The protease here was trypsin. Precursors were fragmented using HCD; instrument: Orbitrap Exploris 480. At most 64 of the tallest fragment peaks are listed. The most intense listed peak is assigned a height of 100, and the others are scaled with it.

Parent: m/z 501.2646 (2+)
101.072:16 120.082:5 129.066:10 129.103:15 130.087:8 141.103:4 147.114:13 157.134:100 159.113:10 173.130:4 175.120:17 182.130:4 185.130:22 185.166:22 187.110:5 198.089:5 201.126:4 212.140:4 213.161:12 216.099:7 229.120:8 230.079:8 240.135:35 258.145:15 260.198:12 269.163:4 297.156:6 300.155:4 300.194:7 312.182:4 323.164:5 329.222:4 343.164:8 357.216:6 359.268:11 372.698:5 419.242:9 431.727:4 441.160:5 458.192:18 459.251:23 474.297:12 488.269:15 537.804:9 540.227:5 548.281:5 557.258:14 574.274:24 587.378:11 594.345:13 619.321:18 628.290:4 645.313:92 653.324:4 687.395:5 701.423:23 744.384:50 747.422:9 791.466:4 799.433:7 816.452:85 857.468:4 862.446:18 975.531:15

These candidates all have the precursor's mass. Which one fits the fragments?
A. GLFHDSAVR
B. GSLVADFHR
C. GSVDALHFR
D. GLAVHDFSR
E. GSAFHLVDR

GSLVADFHR, candidate B. Looking at matched b and y ions, we get 1 for A, 11 for B, 3 for C, 2 for D and 3 for E.

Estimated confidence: 99%
Annotation:
- y5, 645.313
- y6, 744.384
- b3-18, 240.135
- y4, 574.274
- y3, 459.251
- y1, 175.120
- b3, 258.145
- y4-17, 557.258
- int. SLV, 300.194
- b4, 357.216
- y6^2, 372.698
- imm(F), 120.082
- y5^2, 323.164
- y7, 857.468
- y5-17, 628.290
- y2, 312.182
- a4, 329.222